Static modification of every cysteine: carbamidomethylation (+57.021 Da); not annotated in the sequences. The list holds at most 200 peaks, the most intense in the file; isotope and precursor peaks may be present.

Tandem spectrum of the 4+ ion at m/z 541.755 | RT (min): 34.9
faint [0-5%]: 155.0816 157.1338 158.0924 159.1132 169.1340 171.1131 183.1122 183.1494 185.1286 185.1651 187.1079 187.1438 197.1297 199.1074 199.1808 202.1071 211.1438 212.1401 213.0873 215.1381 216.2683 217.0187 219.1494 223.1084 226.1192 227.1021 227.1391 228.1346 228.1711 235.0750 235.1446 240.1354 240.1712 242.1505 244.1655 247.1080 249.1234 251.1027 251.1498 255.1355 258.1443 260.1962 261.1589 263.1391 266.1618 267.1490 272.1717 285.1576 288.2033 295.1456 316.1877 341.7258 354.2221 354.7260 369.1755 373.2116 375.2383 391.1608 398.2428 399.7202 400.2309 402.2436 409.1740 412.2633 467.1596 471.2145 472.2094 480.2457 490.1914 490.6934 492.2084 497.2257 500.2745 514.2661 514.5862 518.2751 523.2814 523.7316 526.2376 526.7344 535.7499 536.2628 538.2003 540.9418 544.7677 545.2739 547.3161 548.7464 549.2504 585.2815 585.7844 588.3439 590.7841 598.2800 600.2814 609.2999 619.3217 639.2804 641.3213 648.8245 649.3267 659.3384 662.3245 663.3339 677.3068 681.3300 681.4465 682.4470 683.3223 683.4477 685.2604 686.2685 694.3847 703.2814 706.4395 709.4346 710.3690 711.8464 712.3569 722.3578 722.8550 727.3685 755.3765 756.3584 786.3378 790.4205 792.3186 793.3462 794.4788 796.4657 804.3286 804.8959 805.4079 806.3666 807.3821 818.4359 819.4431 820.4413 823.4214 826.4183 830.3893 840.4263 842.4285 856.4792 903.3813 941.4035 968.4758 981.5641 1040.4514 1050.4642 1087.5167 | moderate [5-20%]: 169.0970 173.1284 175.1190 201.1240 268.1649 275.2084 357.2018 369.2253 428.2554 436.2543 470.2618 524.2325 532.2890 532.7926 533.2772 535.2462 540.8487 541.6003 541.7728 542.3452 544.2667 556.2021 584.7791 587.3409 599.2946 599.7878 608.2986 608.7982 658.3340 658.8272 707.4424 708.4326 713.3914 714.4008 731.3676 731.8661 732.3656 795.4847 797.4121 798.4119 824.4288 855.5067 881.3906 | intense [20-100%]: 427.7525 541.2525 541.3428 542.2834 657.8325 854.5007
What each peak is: 275.2084 y2 +KK; 412.2633 y3 +H; 1087.5167 y8; 544.2667 y8++; 608.2986 y9++ +Q; 657.8325 y10++ +V; 731.3676 y11++ +F; 804.8959 y12++ +F; 840.4263 y13++ +A; 235.0750 b2 +M[Oxidation]S; 556.2021 b5 +SYA; 703.2814 b6 +F; 968.4758 y7-H2O; 599.2946 y9-H2O++; 599.7878 y9-NH3++; 648.8245 y10-H2O++; 649.3267 y10-NH3++; 722.3578 y11-H2O++; 467.1596 b4-H2O; 492.2084 b5-CH4SO; 538.2003 b5-H2O; 639.2804 b6-CH4SO; 685.2604 b6-H2O; 409.1740 internal SSYA; 544.7677 y8++ isotope; 545.2739 y8++ 2nd isotope; 608.7982 y9++ isotope; 609.2999 y9++ 2nd isotope; 658.3340 y10++ isotope; 686.2685 b6-H2O isotope; 722.8550 y11-H2O++ isotope; 731.8661 y11++ isotope; 732.3656 y11++ 2nd isotope
Match: M[Oxidation]SSYAFFVQTCREEHKK - secure
Modifications: oxidation on M1 | Elemental formula: C94H142N26O29S2 | Theoretical neutral mass: 2162.9877 Da | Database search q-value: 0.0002 | Residues the ladder does not order: M1-S2, S3-Y4, T10-E14

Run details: The sample was taken from Mus musculus. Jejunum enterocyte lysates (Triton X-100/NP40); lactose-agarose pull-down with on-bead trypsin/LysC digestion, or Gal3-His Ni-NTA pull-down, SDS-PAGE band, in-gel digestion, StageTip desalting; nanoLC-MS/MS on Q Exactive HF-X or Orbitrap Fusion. Sample details: strain: C57BL/6; material: jejunum enterocytes. Digestion enzyme: trypsin. Fragmentation = HCD.